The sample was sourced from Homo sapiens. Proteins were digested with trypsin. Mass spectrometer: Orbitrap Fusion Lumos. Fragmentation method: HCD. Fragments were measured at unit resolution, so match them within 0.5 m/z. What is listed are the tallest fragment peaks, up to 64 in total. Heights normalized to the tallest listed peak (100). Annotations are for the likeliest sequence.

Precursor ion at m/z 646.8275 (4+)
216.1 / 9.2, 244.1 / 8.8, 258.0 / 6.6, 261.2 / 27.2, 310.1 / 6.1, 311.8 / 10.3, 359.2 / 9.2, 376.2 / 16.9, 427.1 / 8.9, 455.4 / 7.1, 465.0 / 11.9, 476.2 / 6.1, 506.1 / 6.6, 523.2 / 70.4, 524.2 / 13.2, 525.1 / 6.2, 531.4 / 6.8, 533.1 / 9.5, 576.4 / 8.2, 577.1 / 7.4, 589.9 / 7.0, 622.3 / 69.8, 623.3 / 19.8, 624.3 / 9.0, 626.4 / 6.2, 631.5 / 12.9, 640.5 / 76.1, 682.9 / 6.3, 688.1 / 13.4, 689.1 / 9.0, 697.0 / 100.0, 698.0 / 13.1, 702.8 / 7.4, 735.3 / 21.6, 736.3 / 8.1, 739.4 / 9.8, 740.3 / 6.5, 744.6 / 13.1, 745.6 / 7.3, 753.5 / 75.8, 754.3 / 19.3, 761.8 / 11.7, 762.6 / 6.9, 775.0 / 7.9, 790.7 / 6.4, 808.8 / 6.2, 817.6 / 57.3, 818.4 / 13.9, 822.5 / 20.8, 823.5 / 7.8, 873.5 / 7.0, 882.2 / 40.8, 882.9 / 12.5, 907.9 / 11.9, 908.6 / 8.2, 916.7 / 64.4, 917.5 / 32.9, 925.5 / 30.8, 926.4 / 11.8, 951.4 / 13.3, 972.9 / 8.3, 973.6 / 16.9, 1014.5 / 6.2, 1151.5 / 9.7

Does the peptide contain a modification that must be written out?
Modifications to report: none.

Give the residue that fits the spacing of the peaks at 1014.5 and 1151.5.
Gap 137.0: histidine (H), residue mass 137.1.

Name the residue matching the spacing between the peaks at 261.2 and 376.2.
Gap 115.0: aspartate (D), residue mass 115.0.

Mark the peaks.
y2 +NK (261.2), y3 +D (376.2), y4 +F (523.2), y5 +V (622.3), y5^2 (311.8), y6 +L (735.3), y8 +ES (951.4), y8^2 (476.2), y20^3 (790.7), b2 +TN (216.1), b9 (1014.5), b10 +H (1151.5), b10^2 (576.4), b11^2 +Q (640.5), b12^2 +L (697.0), b12^3 (465.0), b13^2 +L (753.5), b14^2 +Q (817.6), b15^2 +E (882.2), b16^2 +S (925.5), y2-NH3 (244.1), b4-NH3 (427.1), b11-H2O^2 (631.5), b16-H2O^2 (916.7), y3-NH3 or y6-H2O^2 (359.2), b12-H2O^2 or b18^3 (688.1), y4 M+1 (524.2), y5 M+1 (623.3), y6 M+1 (736.3)

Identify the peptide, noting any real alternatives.
1) TNIDRLEGDHQLLQESLVFDNK	highly likely, 90%